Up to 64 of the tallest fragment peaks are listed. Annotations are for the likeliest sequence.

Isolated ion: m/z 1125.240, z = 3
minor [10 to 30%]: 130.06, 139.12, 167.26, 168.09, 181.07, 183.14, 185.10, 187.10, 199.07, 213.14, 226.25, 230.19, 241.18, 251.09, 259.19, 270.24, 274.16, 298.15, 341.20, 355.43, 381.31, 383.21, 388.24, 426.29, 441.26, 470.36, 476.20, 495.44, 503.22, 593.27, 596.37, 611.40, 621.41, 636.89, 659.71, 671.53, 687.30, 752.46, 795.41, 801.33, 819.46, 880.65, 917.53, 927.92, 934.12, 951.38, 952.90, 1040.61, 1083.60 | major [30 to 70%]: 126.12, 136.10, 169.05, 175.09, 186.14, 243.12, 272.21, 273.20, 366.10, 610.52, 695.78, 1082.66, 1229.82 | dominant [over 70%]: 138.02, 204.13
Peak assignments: nothing assigned
Sequence: unknown

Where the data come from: The biological source of the sample is Mus musculus. Instrument | Orbitrap Fusion Lumos. Fragment tolerance: 0.5 m/z.